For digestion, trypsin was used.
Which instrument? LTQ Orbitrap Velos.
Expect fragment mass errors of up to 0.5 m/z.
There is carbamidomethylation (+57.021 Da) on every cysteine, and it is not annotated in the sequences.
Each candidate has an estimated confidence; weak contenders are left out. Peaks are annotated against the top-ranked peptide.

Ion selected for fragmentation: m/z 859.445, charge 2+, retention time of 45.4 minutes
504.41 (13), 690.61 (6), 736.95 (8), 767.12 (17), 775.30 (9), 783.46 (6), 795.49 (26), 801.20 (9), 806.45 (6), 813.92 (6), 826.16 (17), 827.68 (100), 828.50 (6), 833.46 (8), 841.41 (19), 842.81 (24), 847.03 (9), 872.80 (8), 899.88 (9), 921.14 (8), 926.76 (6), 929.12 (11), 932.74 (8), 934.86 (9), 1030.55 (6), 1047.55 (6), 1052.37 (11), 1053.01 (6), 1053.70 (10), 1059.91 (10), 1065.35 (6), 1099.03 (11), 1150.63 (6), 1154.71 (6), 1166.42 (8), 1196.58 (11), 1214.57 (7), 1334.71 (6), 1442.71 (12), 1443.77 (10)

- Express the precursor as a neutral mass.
  The calculation (m/z − 1.00728) × 2 returns 1716.875 Da.

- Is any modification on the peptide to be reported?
  Yes. What should be reported: oxidation on M2.

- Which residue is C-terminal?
  Lysine, K.

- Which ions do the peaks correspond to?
  504.41 y4, 690.61 y6, 795.49 y13(2+), 932.74 y8, 1196.58 b10-H2O, 1214.57 b10, 1442.71 y12, 1443.77 y12+i

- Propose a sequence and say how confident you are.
  KM(ox)FESFIESVPLFK - 99%

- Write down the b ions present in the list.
  b10.

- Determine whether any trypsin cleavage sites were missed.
  Total missed: 1 (after K1).